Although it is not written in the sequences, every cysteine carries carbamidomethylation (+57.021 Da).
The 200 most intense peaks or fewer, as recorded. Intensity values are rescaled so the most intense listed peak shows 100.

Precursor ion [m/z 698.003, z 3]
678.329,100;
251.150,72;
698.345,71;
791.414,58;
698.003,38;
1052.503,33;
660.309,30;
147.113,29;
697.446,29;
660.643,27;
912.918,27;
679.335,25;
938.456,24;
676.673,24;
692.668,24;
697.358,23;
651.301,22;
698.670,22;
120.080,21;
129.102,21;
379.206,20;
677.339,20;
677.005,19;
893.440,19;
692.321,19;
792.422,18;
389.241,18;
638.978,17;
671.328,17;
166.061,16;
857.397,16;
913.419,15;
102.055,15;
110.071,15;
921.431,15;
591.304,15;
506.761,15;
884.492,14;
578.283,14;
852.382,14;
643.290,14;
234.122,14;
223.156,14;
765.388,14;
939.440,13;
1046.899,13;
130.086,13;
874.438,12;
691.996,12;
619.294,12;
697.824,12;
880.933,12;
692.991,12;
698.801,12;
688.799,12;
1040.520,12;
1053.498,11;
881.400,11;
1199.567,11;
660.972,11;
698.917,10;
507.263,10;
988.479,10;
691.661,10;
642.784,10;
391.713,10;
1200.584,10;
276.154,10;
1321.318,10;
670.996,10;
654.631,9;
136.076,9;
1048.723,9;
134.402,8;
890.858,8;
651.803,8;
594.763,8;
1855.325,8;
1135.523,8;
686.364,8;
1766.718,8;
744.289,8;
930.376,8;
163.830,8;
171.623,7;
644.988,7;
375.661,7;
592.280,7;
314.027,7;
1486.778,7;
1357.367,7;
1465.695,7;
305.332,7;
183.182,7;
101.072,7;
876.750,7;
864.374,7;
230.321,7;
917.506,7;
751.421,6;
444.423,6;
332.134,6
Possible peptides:
1. LHQKEEQFNM(+15.99)LSSDLEK (very strong, 99%)
Modifications: oxidation on M10; Chemical formula: C89H142N24O32S; Theoretical neutral mass: 2090.9943 Da; Explained intensity: 54%; Cleavages seen: 12 of 16; From protein: CAP-Gly domain-containing linker protein 1 (CLIP1, P30622); Organism: Homo sapiens; Precursor neutral mass: 2090.987 Da; Stretches of unproven order: L1-H2, K4-E6, S13-D14
Peak assignments: y1 = 147.113 | y2 = 276.154 | y3 = 389.241 | y5 = 591.304 | y6 = 678.329 | y7 = 791.414 | y8 = 938.456 | y9 = 1052.503 | y10 = 1199.567 | y14 2+ = 857.397 | y15 2+ = 921.431 | b2 = 251.150 | b3 = 379.206 | b6 = 765.388 | b7 = 893.440 | b8 = 1040.520 | b10 2+ = 651.301 | b14 2+ = 852.382 | y1-H2O = 129.102 | y1-NH3 = 130.086 | y6-H2O = 660.309 | y15-NH3 2+ = 912.918 | b10-NH3 2+ = 642.784 | a2 = 223.156 | prec-CH4SO 3+ = 676.673 | prec-NH3 3+ = 692.321 | prec 3+ = 698.003 | imm. Q = 101.072 | imm. E = 102.055 | imm. H = 110.071 | imm. F = 120.080 | b10-NH3 2+ isotope = 643.290 | b10 2+ isotope = 651.803 | prec-CH4SO 3+ isotope = 677.005 | prec-CH4SO 3+ 2nd isotope = 677.339 | y6 isotope = 679.335 | y7 isotope = 792.422 | y15-NH3 2+ isotope = 913.419 | y9 isotope = 1053.498

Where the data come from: Taxon: Homo sapiens. For digestion, trypsin was used. Ions fragmented via HCD.